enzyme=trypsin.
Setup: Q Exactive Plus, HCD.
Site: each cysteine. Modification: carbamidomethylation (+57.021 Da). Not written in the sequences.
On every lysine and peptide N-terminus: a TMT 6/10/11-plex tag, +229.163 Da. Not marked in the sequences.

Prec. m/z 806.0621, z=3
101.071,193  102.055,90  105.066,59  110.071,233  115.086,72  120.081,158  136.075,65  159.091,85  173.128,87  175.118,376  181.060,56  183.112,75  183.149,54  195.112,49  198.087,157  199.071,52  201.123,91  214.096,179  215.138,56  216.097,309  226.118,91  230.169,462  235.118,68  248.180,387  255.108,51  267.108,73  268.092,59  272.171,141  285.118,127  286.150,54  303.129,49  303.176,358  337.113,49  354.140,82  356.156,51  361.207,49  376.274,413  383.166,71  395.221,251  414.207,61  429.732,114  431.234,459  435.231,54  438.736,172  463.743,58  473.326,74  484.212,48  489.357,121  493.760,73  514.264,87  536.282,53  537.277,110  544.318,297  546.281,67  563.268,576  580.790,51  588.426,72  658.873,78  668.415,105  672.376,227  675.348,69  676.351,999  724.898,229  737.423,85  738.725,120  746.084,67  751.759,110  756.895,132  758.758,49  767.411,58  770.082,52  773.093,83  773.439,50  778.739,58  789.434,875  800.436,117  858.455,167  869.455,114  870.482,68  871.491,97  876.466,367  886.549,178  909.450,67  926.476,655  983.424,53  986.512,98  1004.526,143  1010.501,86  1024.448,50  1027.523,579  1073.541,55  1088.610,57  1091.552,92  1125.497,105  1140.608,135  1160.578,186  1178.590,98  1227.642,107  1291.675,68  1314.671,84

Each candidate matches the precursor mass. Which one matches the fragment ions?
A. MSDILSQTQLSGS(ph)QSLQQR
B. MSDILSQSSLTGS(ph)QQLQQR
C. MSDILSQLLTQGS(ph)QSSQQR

The answer is B, MSDILSQSSLTGS(ph)QQLQQR. Totals of matched b and y ions: 11 for A, 17 for B and 9 for C.

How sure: confident, 99%
Assigned peaks: 175.118 y1+, 303.176 y2+, 431.234 y3+, 544.318 y4+, 672.376 y5+, 800.436 y6+, 1024.448 y8+, 1125.497 y9+, 361.207 b1+, 563.268 b3+, 676.351 b4+, 789.434 b5+, 876.466 b6+, 1004.526 b7+, 1091.552 b8+, 1178.590 b9+, 1291.675 b10+, 286.150 y2-NH3+, 414.207 y3-NH3+, 869.455 y7-H3PO4+, 435.231 y7-H3PO4++, 926.476 y8-H3PO4+, 463.743 y8-H3PO4++, 1027.523 y9-H3PO4+, 514.264 y9-H3PO4++, 1140.608 y10-H3PO4+, 1227.642 y11-H3PO4+, 1314.671 y12-H3PO4+, 858.455 b6-H2O+, 986.512 b7-H2O+, 1073.541 b8-H2O+, 1160.578 b9-H2O+, 173.128 LS-CO internal, 183.112 LS-H2O internal, 198.087 SQ-H2O internal, 201.123 LS internal, 215.138 LT internal, 216.097 SQ internal, 285.118 SQS-H2O internal, 303.129 SQS internal, 101.071 immonium Q, 230.169 tag ion